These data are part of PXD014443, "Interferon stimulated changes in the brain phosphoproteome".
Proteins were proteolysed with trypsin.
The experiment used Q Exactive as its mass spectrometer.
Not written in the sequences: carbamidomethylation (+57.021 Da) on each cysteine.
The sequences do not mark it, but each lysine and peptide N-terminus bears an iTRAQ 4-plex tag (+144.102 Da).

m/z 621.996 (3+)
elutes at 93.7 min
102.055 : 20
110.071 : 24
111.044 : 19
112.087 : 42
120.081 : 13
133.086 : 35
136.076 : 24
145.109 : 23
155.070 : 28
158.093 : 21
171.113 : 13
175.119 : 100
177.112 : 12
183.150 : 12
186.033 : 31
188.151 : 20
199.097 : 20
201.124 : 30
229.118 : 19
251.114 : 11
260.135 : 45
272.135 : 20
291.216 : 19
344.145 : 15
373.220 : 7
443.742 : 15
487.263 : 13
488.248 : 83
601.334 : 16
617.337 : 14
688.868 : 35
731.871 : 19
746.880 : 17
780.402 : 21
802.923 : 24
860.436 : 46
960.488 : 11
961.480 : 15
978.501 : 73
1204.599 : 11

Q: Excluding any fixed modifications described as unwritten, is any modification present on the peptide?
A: Yes, it has deamidation on N1.

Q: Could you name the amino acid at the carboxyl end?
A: R = arginine.

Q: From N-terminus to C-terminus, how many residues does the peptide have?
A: Number of residues: 14.

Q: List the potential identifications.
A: N(+0.98)LDIERPTYTNLNR
Conf.: very high

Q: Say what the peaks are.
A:
imm(E)	102.055
imm(R-NH3)	112.087
imm(Y)	136.076
whole tag	145.109
y_1-NH3	158.093
y_1	175.119
int LD-CO	201.124
int LD	229.118
b_1	260.135
y_2-NH3	272.135
b_2	373.220
b_6^2	443.742
b_3	488.248
b_4	601.334
y_5	617.337
y_11^2	688.868
b_11^2	731.871
y_6	780.402
y_13^2	802.923
y_8-H2O	960.488
y_8-NH3	961.480
y_8	978.501

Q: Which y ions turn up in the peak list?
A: y1, y5, y6, y8, y11 and y13.